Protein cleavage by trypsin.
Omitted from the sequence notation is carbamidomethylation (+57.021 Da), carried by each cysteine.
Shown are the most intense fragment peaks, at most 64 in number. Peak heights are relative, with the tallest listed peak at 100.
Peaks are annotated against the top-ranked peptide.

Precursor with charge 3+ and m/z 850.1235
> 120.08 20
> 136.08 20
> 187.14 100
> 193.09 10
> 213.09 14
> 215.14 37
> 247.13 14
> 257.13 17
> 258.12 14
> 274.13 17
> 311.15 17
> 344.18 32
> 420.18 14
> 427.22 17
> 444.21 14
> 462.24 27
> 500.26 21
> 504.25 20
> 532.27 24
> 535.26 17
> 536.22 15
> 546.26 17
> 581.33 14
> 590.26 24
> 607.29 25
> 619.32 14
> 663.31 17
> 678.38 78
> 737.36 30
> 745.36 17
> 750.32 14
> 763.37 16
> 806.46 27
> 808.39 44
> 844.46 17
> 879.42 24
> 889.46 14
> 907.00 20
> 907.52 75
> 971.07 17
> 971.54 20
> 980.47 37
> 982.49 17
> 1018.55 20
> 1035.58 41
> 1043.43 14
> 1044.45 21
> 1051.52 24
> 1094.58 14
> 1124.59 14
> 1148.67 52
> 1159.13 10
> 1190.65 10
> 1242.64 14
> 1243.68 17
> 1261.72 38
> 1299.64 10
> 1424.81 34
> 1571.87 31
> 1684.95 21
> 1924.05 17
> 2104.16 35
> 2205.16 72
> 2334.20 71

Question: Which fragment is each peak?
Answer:
mz,ion
581.33,y5
678.38,y6
806.46,y7
907.52,y8
1035.58,y9
1148.67,y10
1261.72,y11
1424.81,y12
1571.87,y13
1684.95,y14
907.00,y15++
971.07,y16++
2104.16,y17
2205.16,y18
2334.20,y19
215.14,b2
344.18,b3
1124.59,b9
1018.55,y9-NH3
1924.05,y16-NH3
1094.58,y18-NH3++
1159.13,y19-NH3++
427.22,b4-H2O
590.26,b5-H2O
187.14,a2
844.46,prec-NH3+++
420.18,int YQQ
532.27,int PSYLA
120.08,imm(F)
136.08,imm(Y)

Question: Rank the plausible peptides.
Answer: TLETYQQLFYLLQTKPSYLAK (99%)

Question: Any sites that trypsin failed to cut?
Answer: No missed cleavages.

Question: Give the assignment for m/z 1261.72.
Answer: The annotation at m/z 1261.72 is y11, which stands for the last 11 residues (LLQTKPSYLAK), charge 1+.

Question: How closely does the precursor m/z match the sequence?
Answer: The computed m/z is 850.1281; the error is therefore -5.4 ppm.